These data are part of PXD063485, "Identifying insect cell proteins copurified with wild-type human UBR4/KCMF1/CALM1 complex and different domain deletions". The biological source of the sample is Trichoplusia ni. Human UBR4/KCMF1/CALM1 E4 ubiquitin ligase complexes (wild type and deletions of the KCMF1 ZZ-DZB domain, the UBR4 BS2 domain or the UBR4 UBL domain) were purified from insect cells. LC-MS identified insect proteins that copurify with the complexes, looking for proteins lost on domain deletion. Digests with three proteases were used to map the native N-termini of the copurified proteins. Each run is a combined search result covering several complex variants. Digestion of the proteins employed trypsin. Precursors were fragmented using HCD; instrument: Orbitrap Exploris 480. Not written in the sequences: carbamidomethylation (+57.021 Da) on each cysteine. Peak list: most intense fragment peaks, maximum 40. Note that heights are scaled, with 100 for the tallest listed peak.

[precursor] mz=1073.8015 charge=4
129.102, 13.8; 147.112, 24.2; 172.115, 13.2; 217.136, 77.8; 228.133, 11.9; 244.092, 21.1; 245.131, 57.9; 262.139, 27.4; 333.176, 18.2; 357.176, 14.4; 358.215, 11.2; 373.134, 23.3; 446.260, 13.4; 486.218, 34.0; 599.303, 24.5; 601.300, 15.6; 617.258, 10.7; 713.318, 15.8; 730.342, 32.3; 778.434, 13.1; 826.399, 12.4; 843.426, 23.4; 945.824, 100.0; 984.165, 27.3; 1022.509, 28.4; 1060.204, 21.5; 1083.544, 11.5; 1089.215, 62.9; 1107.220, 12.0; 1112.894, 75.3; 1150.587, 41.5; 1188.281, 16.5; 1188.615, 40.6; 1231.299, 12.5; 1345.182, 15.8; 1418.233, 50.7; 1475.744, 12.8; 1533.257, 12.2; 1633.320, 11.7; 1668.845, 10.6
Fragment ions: 147.112 y1+ +K | 262.139 y2+ +D | 333.176 y3+ +A | 446.260 y4+ +L | 778.434 y14++ | 1418.233 y25++ | 945.824 y25+++ | 1475.744 y26++ +D | 984.165 y26+++ | 1533.257 y27++ +D | 1022.509 y27+++ | 1060.204 y28+++ +L | 1633.320 y29++ +S | 1089.215 y29+++ | 1668.845 y30++ +A | 1112.894 y30+++ | 1150.587 y31+++ +L | 1188.281 y32+++ +L | 1231.299 y33+++ +E | 245.131 b2+ +MI | 358.215 b3+ +I | 601.300 b5+ +NE | 730.342 b6+ +E | 843.426 b7+ +L | 129.102 y1-H2O+ | 713.318 b6-NH3+ | 826.399 b7-NH3+ | 217.136 a2+ | 228.133 IN internal | 244.092 NE internal | 357.176 INE internal | 373.134 NEE internal | 486.218 INEE internal | 1188.615 y32+++ isotope
Call: MIINEELLASLDDPSECAILHRSEPTRMQALALQLADK [probable]
Calculated monoisotopic mass: 4291.1651 Da | Precursor mass error: +2.8 ppm | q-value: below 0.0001 | Protein's organism: Trichoplusia ni | Observed mass: 4291.177 Da | Stretches of unproven order: M1-I2, N4-E5, P14-E24, P25-Q34